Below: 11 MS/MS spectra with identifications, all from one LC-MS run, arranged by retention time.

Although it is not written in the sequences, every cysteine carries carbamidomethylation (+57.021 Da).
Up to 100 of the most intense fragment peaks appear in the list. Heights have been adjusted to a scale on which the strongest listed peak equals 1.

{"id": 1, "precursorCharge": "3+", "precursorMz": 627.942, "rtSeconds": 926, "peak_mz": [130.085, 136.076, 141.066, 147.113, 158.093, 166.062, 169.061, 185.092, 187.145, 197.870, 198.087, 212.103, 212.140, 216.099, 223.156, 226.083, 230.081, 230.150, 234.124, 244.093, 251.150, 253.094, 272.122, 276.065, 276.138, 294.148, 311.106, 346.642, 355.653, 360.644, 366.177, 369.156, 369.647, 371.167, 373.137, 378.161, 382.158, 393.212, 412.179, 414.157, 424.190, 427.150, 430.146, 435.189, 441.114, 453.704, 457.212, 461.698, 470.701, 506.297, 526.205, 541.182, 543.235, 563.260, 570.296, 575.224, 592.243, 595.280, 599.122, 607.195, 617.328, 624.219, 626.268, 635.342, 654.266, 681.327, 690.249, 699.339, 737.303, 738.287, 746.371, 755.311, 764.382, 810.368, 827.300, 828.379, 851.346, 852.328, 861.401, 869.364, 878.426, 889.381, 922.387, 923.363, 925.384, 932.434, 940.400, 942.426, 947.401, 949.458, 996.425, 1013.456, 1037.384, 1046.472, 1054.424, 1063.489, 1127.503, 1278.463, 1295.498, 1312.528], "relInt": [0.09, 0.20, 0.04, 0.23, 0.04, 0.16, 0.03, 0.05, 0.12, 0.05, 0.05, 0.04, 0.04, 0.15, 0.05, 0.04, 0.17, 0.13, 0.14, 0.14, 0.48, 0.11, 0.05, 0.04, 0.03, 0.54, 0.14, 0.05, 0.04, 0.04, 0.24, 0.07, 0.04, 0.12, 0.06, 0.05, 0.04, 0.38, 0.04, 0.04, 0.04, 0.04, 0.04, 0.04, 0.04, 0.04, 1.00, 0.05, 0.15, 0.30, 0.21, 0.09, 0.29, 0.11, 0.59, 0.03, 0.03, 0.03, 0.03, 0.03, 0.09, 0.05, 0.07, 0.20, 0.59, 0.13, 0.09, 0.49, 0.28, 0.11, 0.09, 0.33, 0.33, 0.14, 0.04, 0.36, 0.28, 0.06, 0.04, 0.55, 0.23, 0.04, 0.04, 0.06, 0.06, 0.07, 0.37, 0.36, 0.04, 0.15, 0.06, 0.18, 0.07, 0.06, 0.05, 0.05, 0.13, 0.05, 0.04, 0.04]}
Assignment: IHDCQTNANEEIYM[+15.9949]K [99%]
Theoretical neutral mass: 1880.8033 Da
Interpreted peaks: 147.113 y1; 294.148 y2; 457.212 y3; 570.296 y4; 699.339 y5; 828.379 y6; 942.426 y7; 1013.456 y8; 1127.503 y9; 251.150 b2; 366.177 b3; 526.205 b4; 654.266 b5; 755.311 b6; 378.161 b6++; 869.364 b7; 940.400 b8; 470.701 b8++; 1054.424 b9; 592.243 b10++; 1312.528 b11; 130.085 y1-NH3; 230.150 y2-CH4SO; 276.138 y2-H2O; 393.212 y3-CH4SO; 506.297 y4-CH4SO; 635.342 y5-CH4SO; 681.327 y5-H2O; 764.382 y6-CH4SO; 810.368 y6-H2O; 878.426 y7-CH4SO; 949.458 y8-CH4SO; 996.425 y8-NH3; 737.303 b6-H2O; 738.287 b6-NH3; 369.156 b6-H2O++; 369.647 b6-NH3++; 851.346 b7-H2O; 852.328 b7-NH3; 922.387 b8-H2O; 923.363 b8-NH3; 461.698 b8-H2O++; 1295.498 b11-NH3; 223.156 a2; 626.268 a5; 198.087 internal TN-H2O; 216.099 internal TN; 226.083 internal NE-H2O; 244.093 internal NE; 253.094 internal HD; 276.065 internal DC; 311.106 internal YM[+15.9949]; 373.137 internal NEE; 424.190 internal IYM[+15.9949]; 541.182 internal HDCQ; 136.076 imm Y

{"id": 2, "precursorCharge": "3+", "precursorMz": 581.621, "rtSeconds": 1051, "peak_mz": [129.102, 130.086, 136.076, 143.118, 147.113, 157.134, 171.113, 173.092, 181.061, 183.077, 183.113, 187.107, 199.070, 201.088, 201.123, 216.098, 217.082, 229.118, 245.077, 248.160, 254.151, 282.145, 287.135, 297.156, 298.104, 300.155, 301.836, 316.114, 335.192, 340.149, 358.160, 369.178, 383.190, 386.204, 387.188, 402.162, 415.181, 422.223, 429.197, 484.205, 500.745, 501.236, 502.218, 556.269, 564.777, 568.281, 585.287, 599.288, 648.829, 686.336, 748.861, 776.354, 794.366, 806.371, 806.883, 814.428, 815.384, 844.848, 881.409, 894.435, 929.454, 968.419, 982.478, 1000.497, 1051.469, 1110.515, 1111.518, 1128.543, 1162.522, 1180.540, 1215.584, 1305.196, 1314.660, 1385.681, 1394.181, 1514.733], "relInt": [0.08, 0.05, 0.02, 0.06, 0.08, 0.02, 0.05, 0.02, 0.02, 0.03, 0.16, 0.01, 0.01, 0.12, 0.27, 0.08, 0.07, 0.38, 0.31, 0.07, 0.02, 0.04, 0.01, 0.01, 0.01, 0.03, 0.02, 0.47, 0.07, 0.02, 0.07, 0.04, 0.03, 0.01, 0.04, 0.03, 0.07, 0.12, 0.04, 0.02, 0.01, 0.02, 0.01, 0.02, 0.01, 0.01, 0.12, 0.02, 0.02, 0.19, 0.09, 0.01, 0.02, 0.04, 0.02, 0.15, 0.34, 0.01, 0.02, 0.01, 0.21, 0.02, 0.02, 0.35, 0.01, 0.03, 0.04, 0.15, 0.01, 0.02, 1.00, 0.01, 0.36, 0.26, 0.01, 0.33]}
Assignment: IDEAVSQADKTYSSTK [99%]
Theoretical neutral mass: 1741.8370 Da
Interpreted peaks: 147.113 y1; 248.160 y2; 335.192 y3; 422.223 y4; 585.287 y5; 686.336 y6; 814.428 y7; 929.454 y8; 1000.497 y9; 500.745 y9++; 1128.543 y10; 564.777 y10++; 1215.584 y11; 1314.660 y12; 1385.681 y13; 1514.733 y14; 815.384 y15++; 229.118 b2; 358.160 b3; 429.197 b4; 129.102 y1-H2O; 130.086 y1-NH3; 982.478 y9-H2O; 1111.518 y10-NH3; 556.269 y10-NH3++; 599.288 y11-H2O++; 648.829 y12-H2O++; 748.861 y14-H2O++; 806.371 y15-H2O++; 340.149 b3-H2O; 201.123 a2; 143.118 internal AV-CO; 171.113 internal AV; 173.092 internal EA-CO; 183.077 internal EA-H2O; 187.107 internal VS; 201.088 internal EA; 216.098 internal SQ; 217.082 internal DE-CO; 245.077 internal DE; 282.145 internal EAV-H2O; 287.135 internal SQA; 298.104 internal DEA-H2O; 300.155 internal EAV; 316.114 internal DEA; 386.204 internal AVSQ; 387.188 internal EAVS; 402.162 internal SQAD; 415.181 internal DEAV; 136.076 imm Y

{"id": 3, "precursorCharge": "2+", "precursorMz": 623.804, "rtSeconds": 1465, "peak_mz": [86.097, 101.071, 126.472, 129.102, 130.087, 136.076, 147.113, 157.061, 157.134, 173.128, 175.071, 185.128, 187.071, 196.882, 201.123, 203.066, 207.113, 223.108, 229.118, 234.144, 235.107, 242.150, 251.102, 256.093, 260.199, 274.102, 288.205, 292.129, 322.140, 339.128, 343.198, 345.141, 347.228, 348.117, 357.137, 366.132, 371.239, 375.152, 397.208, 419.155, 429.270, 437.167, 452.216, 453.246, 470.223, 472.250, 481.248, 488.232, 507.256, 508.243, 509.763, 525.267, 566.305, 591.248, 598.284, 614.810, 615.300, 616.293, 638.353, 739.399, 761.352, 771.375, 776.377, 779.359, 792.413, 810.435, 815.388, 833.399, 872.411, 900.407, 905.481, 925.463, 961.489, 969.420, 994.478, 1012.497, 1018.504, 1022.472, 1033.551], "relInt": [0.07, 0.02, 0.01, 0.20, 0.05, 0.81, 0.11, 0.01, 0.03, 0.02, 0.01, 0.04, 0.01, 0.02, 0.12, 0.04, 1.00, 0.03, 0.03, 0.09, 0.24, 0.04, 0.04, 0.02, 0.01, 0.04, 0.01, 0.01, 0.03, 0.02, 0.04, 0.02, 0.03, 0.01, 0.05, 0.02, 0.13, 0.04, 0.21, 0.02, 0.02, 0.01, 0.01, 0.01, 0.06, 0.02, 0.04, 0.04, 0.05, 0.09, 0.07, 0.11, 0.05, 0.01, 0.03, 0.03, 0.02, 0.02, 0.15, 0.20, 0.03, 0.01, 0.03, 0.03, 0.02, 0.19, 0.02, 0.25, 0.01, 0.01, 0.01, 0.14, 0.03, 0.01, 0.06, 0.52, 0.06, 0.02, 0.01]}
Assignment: AYSDATLQYSK [99%]
Theoretical neutral mass: 1245.5877 Da
Interpreted peaks: 147.113 y1; 234.144 y2; 397.208 y3; 525.267 y4; 638.353 y5; 739.399 y6; 810.435 y7; 925.463 y8; 1012.497 y9; 235.107 b2; 322.140 b3; 437.167 b4; 129.102 y1-H2O; 130.087 y1-NH3; 507.256 y4-H2O; 508.243 y4-NH3; 994.478 y9-H2O; 419.155 b4-H2O; 207.113 a2; 175.071 internal SD-CO; 187.071 internal DA; 203.066 internal SD; 223.108 internal YS-CO; 242.150 internal LQ; 251.102 internal YS; 256.093 internal SDA-H2O; 274.102 internal SDA; 292.129 internal QY; 343.198 internal TLQ; 348.117 internal YSD-H2O; 366.132 internal YSD; 375.152 internal SDAT; 86.097 imm L/I; 101.071 imm Q; 136.076 imm Y

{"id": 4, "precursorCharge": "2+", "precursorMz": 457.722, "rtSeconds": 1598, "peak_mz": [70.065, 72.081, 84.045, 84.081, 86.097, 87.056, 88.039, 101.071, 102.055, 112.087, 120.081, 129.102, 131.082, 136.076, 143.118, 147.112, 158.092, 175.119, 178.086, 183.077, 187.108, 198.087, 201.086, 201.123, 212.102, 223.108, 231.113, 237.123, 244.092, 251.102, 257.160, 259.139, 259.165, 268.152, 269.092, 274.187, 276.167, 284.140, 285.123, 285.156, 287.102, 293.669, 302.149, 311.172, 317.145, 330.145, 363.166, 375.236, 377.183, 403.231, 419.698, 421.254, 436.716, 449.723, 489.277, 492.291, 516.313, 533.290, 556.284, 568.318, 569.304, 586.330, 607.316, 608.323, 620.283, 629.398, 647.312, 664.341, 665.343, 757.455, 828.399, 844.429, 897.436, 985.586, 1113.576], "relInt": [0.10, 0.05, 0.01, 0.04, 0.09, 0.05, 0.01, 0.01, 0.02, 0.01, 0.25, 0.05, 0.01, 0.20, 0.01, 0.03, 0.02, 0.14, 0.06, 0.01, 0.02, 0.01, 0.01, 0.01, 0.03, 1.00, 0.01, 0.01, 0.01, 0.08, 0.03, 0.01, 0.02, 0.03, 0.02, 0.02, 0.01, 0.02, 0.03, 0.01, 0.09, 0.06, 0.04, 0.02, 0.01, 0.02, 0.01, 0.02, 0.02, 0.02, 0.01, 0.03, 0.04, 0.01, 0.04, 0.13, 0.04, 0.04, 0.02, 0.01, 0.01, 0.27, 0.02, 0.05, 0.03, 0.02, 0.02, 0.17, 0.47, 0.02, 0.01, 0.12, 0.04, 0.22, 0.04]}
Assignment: SYGDAFVR [99%]
Theoretical neutral mass: 913.4294 Da
Interpreted peaks: 175.119 y1; 274.187 y2; 421.254 y3; 492.291 y4; 607.316 y5; 664.341 y6; 251.102 b2; 158.092 y1-NH3; 257.160 y2-NH3; 647.312 y6-NH3; 223.108 a2; 244.092 internal GDA; 72.081 imm V; 88.039 imm D; 112.087 imm R-NH3; 120.081 imm F; 136.076 imm Y

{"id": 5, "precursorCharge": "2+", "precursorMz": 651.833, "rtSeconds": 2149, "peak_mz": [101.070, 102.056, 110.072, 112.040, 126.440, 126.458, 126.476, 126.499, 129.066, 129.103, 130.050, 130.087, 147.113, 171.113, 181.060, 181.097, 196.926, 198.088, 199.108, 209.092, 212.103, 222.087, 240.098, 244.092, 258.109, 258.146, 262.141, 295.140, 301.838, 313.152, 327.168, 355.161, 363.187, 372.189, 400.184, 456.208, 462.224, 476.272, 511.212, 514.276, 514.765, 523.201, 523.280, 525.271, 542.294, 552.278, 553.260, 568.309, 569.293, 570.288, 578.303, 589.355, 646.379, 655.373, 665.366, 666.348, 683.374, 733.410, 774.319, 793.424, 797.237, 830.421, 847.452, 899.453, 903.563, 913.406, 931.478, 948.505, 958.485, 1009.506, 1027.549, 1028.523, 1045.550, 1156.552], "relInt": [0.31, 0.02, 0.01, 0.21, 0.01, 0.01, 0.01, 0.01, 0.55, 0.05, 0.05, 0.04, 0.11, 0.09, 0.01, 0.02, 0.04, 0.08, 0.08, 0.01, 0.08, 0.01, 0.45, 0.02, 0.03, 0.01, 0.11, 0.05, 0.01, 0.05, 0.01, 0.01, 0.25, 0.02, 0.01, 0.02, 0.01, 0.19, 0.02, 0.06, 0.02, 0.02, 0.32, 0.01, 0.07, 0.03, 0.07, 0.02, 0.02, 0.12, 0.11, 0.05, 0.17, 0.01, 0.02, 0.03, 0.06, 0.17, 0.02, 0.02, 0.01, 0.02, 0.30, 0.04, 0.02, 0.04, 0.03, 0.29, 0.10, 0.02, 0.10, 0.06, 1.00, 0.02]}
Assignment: [+42.0106]-SQPTNSGIITDK [99%]
Theoretical neutral mass: 1301.6463 Da
Interpreted peaks: 147.113 y1; 262.141 y2; 363.187 y3; 476.272 y4; 589.355 y5; 646.379 y6; 733.410 y7; 847.452 y8; 948.505 y9; 1045.550 y10; 523.280 y10++; 130.050 b1; 258.109 b2; 355.161 b3; 456.208 b4; 1156.552 b11; 129.103 y1-H2O; 130.087 y1-NH3; 830.421 y8-NH3; 931.478 y9-NH3; 1027.549 y10-H2O; 1028.523 y10-NH3; 514.276 y10-H2O++; 514.765 y10-NH3++; 578.303 y11-H2O++; 240.098 b2-H2O; 102.056 a1; 327.168 a3; 171.113 internal GI; 181.097 internal PT-H2O; 199.108 internal PT; 258.146 internal SGI; 295.140 internal PTN-H2O; 313.152 internal PTN; 372.189 internal NSGI; 400.184 internal PTNS; 570.288 internal PTNSGI; 101.070 imm Q

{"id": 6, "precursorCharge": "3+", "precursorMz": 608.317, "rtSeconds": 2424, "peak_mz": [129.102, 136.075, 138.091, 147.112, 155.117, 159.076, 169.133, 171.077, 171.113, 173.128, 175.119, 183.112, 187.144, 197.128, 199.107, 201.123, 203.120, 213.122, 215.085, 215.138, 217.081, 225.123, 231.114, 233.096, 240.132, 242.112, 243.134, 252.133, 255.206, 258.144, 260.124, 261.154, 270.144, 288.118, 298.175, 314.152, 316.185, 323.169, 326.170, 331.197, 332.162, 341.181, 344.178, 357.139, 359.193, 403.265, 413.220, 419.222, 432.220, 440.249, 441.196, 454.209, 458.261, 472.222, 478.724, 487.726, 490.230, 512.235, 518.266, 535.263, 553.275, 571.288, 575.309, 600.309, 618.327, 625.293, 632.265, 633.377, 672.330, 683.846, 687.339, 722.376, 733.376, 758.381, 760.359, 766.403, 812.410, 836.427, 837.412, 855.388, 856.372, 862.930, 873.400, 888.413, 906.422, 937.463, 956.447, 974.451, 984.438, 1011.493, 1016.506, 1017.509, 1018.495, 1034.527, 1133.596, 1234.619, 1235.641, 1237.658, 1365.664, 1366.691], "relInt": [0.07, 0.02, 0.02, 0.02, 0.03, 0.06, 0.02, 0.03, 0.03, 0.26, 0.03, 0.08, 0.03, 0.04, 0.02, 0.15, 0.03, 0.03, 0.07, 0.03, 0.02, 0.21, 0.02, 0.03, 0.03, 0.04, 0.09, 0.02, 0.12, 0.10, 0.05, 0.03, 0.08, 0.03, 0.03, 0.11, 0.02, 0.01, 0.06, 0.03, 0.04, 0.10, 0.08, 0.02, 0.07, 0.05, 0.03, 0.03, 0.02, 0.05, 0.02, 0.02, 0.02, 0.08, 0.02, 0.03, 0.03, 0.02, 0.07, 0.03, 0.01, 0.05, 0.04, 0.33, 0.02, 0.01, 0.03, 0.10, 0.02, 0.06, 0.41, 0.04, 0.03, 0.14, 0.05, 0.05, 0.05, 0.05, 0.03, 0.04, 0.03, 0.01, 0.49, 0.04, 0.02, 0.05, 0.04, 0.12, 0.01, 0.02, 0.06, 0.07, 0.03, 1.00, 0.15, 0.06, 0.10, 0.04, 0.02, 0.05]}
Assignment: VTSAVMTVPTNFGDKQK [99%]
Theoretical neutral mass: 1821.9295 Da
Interpreted peaks: 147.112 y1; 138.091 y2++; 403.265 y3; 575.309 y5; 722.376 y6; 836.427 y7; 937.463 y8; 1034.527 y9; 1133.596 y10; 1234.619 y11; 1365.664 y12; 201.123 b2; 359.193 b4; 458.261 b5; 129.102 y1-H2O; 258.144 y2-NH3; 1016.506 y9-H2O; 1017.509 y9-NH3; 183.112 b2-H2O; 270.144 b3-H2O; 341.181 b4-H2O; 440.249 b5-H2O; 571.288 b6-H2O; 672.330 b7-H2O; 173.128 a2; 331.197 a4; 242.112 internal TSA-H2O; 260.124 internal TSA; 298.175 internal TVP; 314.152 internal VMT-H2O; 332.162 internal VMT; 632.265 internal PTNFGD

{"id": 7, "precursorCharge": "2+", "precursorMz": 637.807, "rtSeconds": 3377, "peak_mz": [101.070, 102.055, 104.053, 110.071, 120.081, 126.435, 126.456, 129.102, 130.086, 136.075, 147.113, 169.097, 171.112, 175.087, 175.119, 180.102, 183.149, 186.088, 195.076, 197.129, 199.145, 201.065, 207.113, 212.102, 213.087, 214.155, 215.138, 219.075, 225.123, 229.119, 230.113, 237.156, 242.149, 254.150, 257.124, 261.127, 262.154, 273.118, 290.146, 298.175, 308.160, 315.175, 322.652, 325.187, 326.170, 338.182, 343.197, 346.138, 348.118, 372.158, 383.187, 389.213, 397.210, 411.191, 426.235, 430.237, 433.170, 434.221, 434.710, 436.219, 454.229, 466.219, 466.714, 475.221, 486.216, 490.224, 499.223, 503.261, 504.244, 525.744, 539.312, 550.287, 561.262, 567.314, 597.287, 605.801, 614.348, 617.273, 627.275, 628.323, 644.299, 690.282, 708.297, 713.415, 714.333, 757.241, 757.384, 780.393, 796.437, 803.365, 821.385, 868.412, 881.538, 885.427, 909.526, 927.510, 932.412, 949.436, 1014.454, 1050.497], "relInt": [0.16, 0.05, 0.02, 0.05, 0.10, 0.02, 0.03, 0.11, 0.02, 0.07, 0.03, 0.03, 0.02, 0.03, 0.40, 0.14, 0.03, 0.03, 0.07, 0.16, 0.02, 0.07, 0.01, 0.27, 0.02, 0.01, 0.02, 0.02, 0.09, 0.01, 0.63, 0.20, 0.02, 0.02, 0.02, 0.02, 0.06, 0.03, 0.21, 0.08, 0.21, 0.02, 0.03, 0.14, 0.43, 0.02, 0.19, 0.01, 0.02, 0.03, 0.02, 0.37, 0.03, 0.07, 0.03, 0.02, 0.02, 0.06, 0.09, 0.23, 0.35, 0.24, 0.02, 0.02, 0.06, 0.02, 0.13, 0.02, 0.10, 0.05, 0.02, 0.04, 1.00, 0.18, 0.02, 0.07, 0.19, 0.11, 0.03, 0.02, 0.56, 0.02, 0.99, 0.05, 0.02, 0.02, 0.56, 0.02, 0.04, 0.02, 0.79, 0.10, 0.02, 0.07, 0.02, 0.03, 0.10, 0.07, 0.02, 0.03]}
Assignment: [-17.0265]-QITQLM[+15.9949]GDVDR [99%]
Theoretical neutral mass: 1273.5973 Da
Interpreted peaks: 175.119 y1; 290.146 y2; 389.213 y3; 504.244 y4; 561.262 y5; 708.297 y6; 821.385 y7; 411.191 y7++; 949.436 y8; 475.221 y8++; 1050.497 y9; 525.744 y9++; 225.123 b2; 326.170 b3; 454.229 b4; 567.314 b5; 273.118 y2-NH3; 644.299 y6-CH4SO; 690.282 y6-H2O; 346.138 y6-NH3++; 757.384 y7-CH4SO; 803.365 y7-H2O; 932.412 y8-NH3; 466.219 y8-H2O++; 466.714 y8-NH3++; 207.113 b2-H2O; 308.160 b3-H2O; 436.219 b4-H2O; 550.287 b5-NH3; 197.129 a2; 298.175 a3; 426.235 a4; 605.801 parent-CH4SO++; 212.102 internal TQ-H2O; 214.155 internal QL-CO; 215.138 internal IT; 230.113 internal TQ; 242.149 internal QL; 261.127 internal LM[+15.9949]; 325.187 internal ITQ-H2O; 343.197 internal ITQ; 101.070 imm Q; 104.053 imm M

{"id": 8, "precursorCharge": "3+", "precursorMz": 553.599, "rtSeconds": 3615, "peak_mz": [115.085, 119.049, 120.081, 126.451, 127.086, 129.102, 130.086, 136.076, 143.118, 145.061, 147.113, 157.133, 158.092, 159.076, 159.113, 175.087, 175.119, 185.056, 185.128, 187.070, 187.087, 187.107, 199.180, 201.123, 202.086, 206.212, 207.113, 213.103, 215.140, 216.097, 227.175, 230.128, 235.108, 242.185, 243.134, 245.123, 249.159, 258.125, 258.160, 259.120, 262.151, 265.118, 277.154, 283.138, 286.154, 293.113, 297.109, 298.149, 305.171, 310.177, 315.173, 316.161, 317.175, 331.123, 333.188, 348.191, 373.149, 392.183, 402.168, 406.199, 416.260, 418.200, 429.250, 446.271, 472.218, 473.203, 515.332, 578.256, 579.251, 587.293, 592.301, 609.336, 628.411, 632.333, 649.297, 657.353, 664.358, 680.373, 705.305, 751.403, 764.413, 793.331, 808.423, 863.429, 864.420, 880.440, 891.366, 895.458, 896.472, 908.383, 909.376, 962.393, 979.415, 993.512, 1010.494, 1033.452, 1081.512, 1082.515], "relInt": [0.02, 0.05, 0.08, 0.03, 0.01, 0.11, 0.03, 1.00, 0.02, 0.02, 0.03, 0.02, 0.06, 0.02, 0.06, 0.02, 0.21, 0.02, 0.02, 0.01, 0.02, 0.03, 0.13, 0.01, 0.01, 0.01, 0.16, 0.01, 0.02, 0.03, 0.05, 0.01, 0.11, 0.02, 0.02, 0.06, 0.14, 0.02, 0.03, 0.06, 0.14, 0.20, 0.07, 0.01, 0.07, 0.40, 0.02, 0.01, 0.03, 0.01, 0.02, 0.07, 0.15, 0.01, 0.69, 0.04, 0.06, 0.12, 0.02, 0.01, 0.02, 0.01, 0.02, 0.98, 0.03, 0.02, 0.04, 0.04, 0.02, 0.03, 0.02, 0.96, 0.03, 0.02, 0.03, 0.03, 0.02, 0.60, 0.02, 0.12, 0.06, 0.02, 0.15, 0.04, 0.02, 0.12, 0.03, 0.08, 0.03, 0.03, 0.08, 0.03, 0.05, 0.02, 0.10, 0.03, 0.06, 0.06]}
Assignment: YEVWADSGAAYLASR [99%]
Theoretical neutral mass: 1657.7736 Da
Interpreted peaks: 175.119 y1; 262.151 y2; 333.188 y3; 446.271 y4; 609.336 y5; 305.171 y5++; 680.373 y6; 751.403 y7; 808.423 y8; 895.458 y9; 1010.494 y10; 1081.512 y11; 293.113 b2; 392.183 b3; 578.256 b4; 649.297 b5; 908.383 b8; 979.415 b9; 158.092 y1-NH3; 245.123 y2-NH3; 315.173 y3-H2O; 316.161 y3-NH3; 429.250 y4-NH3; 592.301 y5-NH3; 265.118 a2; 145.061 internal SG; 157.133 internal LA-CO; 159.076 internal AS; 185.128 internal LA; 187.070 internal AD; 207.113 internal AY-CO; 216.097 internal SGA; 230.128 internal WA-CO; 235.108 internal AY; 249.159 internal YL-CO; 258.125 internal WA; 258.160 internal VW-CO; 277.154 internal YL; 286.154 internal VW; 331.123 internal ADSG; 348.191 internal AYL; 373.149 internal WAD; 472.218 internal VWAD; 136.076 imm Y; 1082.515 y11 13C

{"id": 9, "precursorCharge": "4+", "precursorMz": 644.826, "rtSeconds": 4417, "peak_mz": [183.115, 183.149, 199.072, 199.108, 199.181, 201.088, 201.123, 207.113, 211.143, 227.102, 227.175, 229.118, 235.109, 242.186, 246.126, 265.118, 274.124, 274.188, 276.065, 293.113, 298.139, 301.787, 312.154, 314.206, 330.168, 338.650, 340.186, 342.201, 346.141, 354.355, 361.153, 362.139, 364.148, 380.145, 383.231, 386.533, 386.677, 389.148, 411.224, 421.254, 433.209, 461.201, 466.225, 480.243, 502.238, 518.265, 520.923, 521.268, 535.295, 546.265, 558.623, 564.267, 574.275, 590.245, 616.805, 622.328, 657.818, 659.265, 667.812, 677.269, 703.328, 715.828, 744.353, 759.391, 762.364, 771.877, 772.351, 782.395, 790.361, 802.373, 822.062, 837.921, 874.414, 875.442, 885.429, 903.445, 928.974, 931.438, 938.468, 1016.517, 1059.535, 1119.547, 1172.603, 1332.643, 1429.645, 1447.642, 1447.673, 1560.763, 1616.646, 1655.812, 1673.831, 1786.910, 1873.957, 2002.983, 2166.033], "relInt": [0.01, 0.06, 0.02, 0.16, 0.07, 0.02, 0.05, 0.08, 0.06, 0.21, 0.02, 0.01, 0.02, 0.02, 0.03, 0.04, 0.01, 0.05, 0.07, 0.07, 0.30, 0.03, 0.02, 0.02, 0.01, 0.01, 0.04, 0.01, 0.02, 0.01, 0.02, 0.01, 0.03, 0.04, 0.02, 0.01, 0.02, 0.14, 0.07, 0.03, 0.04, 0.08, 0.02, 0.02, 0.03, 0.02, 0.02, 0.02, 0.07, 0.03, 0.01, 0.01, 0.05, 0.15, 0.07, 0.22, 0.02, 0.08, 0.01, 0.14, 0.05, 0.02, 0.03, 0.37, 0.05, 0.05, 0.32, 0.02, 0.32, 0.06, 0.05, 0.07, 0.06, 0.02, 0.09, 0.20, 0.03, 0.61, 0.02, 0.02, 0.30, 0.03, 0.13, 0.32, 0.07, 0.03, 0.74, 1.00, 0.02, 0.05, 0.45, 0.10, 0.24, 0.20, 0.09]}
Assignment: IPEAYESLILDCLKGDHSNFVR [99%]
Theoretical neutral mass: 2575.2741 Da
Interpreted peaks: 274.188 y2; 421.254 y3; 535.295 y4; 622.328 y5; 759.391 y6; 874.414 y7; 931.438 y8; 466.225 y8++; 1059.535 y9; 1172.603 y10; 1332.643 y11; 1447.673 y12; 1560.763 y13; 520.923 y13+++; 1673.831 y14; 558.623 y14+++; 1786.910 y15; 1873.957 y16; 2002.983 y17; 2166.033 y18; 211.143 b2; 340.186 b3; 411.224 b4; 703.328 b6; 790.361 b7; 903.445 b8; 1016.517 b9; 518.265 y4-NH3; 521.268 y9-H2O++; 657.818 y11-H2O++; 1429.645 y12-H2O; 715.828 y12-NH3++; 771.877 y13-H2O++; 1655.812 y14-H2O; 928.974 y16-NH3++; 772.351 b7-H2O; 885.429 b8-H2O; 183.149 a2; 383.231 a4; 762.364 a7; 199.108 internal PE-CO; 199.181 internal LI-CO; 201.088 internal EA; 201.123 internal SL; 207.113 internal AY-CO; 227.102 internal PE; 227.175 internal LI; 229.118 internal LD; 235.109 internal AY; 242.186 internal LK; 246.126 internal CL-CO; 265.118 internal YE-CO; 274.124 internal CL; 276.065 internal DC; 293.113 internal YE; 298.139 internal PEA; 312.154 internal ESL-H2O; 314.206 internal SLI; 330.168 internal ESL; 342.201 internal ILD; 346.141 internal EAY-H2O; 364.148 internal EAY; 380.145 internal YES; 389.148 internal LDC; 461.201 internal PEAY; 590.245 internal PEAYE

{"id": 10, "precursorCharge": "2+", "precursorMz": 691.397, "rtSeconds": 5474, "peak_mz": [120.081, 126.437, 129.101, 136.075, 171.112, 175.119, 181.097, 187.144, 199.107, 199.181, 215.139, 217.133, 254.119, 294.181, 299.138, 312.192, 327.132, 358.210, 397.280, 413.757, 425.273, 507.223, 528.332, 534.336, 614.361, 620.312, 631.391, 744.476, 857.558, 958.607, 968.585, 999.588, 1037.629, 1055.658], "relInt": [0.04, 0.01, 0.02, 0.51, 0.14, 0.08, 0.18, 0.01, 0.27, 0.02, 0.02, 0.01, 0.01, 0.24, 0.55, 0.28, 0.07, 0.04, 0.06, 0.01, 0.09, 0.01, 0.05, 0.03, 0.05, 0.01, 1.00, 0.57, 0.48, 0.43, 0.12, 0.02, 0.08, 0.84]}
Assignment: YYPTILPFLVR [99%]
Theoretical neutral mass: 1380.7806 Da
Interpreted peaks: 175.119 y1; 534.336 y4; 631.391 y5; 744.476 y6; 857.558 y7; 958.607 y8; 1055.658 y9; 528.332 y9++; 327.132 b2; 614.361 y5-NH3; 507.223 b4-H2O; 620.312 b5-H2O; 299.138 a2; 171.112 internal PT-CO; 181.097 internal PT-H2O; 187.144 internal TI-CO; 199.107 internal PT; 215.139 internal TI; 294.181 internal PTI-H2O; 312.192 internal PTI; 358.210 internal LPF; 425.273 internal PTIL; 120.081 imm F; 136.075 imm Y

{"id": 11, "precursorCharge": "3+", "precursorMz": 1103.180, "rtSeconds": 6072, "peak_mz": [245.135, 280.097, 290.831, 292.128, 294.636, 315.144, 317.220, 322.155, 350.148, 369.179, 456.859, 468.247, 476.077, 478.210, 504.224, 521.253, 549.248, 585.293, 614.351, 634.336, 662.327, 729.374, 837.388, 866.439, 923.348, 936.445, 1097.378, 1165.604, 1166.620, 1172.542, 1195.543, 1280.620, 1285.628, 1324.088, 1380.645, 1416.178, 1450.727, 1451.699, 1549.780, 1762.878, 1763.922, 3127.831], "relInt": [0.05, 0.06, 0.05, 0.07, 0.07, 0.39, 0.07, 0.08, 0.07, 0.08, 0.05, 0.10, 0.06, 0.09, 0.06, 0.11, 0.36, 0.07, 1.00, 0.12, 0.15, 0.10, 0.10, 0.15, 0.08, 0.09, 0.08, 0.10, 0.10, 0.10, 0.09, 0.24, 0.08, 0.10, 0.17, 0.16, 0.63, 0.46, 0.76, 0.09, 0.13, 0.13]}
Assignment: GAWYALDAACDMGYNVVGLDWLHDPAEAVK [90%]
Theoretical neutral mass: 3306.5114 Da
Interpreted peaks: 317.220 y3; 614.351 y6; 729.374 y7; 866.439 y8; 1165.604 y10; 1280.620 y11; 1450.727 y13; 1549.780 y14; 1762.878 y16; 315.144 b3; 478.210 b4; 549.248 b5; 662.327 b6; 634.336 a6; 322.155 internal WY-CO; 350.148 internal WY; 468.247 internal PAEAV

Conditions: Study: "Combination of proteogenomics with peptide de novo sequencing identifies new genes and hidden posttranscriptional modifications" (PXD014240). This sample is of Sordaria macrospora origin. Conditions of this sample: strain: R19027 (wild type); genotype: wild type; genome: PRJNA391581; material: mycelium; time: 7 days; medium: BMM liquid medium; method: trypsin digestion, pH 8. Protein cleavage by trypsin.